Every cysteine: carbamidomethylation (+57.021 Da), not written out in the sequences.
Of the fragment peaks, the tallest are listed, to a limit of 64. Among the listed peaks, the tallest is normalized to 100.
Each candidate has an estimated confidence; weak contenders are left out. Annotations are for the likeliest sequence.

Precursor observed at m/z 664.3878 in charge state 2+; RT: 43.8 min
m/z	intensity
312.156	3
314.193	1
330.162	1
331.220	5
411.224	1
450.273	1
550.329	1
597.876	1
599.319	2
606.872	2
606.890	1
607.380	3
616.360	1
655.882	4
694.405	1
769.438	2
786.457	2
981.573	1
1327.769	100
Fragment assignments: 331.220 = y2, 616.360 = y5, 786.457 = y7, 450.273 = y8++, 550.329 = y10++, 606.872 = y11++, 330.162 = b3, 769.438 = b8, 314.193 = y2-NH3, 599.319 = y5-NH3, 981.573 = y9-NH3, 597.876 = y11-H2O++, 312.156 = b3-H2O, 411.224 = b4-H2O, 694.405 = b7-H2O, 655.882 = precursor-NH3++, 1327.769 = precursor
Possible sequences:
1. DLTVLGLGLDRR (confidence 99%)
Mods: none | Monoisotopic mass: 1326.7619 Da | Intensity explained: 97% | Protein: TonB-dependent receptor (CCNA_03023, A0A0H3CAJ6) | Taxon: Caulobacter vibrioides | Order not shown by the fragments: G6-L7, L9-D10

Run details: The sample analysed here came from Caulobacter vibrioides NA1000. Conditions of this sample: strain: NA1000; medium: PYE. The protease here was trypsin. Instrument = timsTOF Pro.